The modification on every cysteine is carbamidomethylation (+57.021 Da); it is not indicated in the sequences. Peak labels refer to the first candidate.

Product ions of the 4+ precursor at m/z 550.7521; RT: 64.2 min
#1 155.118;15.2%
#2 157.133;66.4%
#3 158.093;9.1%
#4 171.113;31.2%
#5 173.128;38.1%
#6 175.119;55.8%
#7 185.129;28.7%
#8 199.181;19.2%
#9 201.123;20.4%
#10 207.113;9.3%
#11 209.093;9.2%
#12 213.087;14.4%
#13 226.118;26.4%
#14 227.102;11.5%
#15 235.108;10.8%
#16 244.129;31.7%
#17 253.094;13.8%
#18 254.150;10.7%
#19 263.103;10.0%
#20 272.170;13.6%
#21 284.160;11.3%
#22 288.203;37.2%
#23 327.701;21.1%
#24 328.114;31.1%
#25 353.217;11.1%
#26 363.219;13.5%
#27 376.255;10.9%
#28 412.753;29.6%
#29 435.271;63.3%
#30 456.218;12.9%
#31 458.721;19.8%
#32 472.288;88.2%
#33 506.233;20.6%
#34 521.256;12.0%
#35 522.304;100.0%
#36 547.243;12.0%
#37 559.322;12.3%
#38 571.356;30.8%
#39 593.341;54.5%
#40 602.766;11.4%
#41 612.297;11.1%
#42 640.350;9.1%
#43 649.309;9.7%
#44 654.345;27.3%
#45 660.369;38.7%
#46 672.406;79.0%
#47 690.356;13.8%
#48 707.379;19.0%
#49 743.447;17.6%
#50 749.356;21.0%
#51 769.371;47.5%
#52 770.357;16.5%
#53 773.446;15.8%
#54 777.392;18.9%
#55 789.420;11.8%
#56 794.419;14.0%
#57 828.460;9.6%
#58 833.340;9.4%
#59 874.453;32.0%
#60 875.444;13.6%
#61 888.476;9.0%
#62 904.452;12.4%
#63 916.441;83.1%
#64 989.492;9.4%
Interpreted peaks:
y(1)-NH3	158.093
y(1)	175.119
b(2)-H2O	226.118
b(2)-NH3	227.102
b(2)	244.129
y(2)	288.203
DPN[Deamidated] internal	328.114
y(3)	435.271
PN[Deamidated]GVH internal	506.233
y(4)	522.304
y(5)	593.341
b(11)++	602.766
b(6)	612.297
y(6)-NH3	690.356
y(6)	707.379
b(7)	749.356
y(7)-NH3	777.392
y(7)	794.419
Peptide matches:
1. KDPN[Deamidated]GVHPDDQSDSNASFLR	0.90
Molecular formula: C91H138N28O36; Calculated mass: 2198.9829 Da; Explained intensity: 34%; Bond coverage: 11 of 19; Species: Mus musculus; Residues the ladder does not order: K1-D2, P3-V6, P8-Q11, S12-D13

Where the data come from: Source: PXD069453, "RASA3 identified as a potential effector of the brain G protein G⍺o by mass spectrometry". The biological material was derived from Mus musculus. Cleaved with trypsin. MS used: Q Exactive Plus.